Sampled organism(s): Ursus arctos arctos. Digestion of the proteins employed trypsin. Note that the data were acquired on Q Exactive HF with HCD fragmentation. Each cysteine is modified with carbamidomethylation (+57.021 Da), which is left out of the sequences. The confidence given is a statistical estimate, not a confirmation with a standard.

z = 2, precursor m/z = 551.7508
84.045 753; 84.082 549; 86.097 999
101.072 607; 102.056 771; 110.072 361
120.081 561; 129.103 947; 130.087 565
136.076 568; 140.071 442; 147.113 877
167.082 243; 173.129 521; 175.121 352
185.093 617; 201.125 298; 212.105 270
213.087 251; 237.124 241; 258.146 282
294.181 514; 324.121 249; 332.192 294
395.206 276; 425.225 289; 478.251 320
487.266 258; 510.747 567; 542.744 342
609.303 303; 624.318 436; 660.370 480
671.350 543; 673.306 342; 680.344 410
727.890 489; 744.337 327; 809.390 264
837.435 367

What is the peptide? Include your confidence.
{"QTEATM(ox)MFK": "95%"}

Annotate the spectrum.
84.05 immonium E-H2O; 84.08 immonium K-NH3; 101.07 a1+; 102.06 immonium E; 120.08 immonium F; 129.10 y1-H2O+; 130.09 y1-NH3+; 147.11 y1+; 212.11 b2-H2O+; 213.09 b2-NH3+; 294.18 y2+; 425.23 y3+; 542.74 precursor-H2O++; 673.31 y5+; 680.34 y6-CH4SO+; 744.34 y6+; 809.39 y7-CH4SO+

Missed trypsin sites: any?
No missed cleavages.